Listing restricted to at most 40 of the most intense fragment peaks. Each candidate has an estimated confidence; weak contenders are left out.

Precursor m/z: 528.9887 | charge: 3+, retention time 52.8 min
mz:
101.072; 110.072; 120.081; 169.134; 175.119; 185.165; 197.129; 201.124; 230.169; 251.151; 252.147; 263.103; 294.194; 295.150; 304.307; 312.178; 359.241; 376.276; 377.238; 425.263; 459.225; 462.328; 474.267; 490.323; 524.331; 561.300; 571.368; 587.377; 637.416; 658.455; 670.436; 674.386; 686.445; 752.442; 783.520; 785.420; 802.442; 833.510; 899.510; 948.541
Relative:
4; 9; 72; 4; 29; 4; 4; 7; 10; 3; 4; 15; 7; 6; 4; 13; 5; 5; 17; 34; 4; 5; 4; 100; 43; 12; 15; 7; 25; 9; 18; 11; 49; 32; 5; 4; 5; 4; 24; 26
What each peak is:
490.323	b2
120.081	Imm-F
686.445	b4
524.331	y4
425.263	y3
752.442	y6
175.119	y1
948.541	b6
637.416	y5
899.510	y7
377.238	b1
263.103	FD internal
312.178	y2
230.169	tag ion
110.072	Imm-H
658.455	a4
587.377	b3
295.150	y2-NH3
462.328	a2
197.129	PV internal
169.134	PV-CO internal
459.225	PVFD internal
833.510	b5
251.151	IH internal
Candidates: {"(tmt)-FLPVFDIVIHR": "near certain, 99%"}
PTMs: a TMT 6/10/11-plex tag on the N-terminus
Chemical formula: C75[13C]4H122N17[15N]O16
Calculated monoisotopic mass: 1583.9391 Da
Mass error: +3.3 ppm
Explained intensity: 82%
Residues whose order the peaks leave open: none

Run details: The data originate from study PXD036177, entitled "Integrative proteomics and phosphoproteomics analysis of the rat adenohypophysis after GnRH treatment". Derived from Rattus norvegicus. Sample conditions: material: adenohypophysis; multiplexed conditions: negative control and GnRH (gonadorelin) treated. The peptides result from digestion with trypsin. The mass spectrometer used was Q Exactive HF, with HCD as the fragmentation method.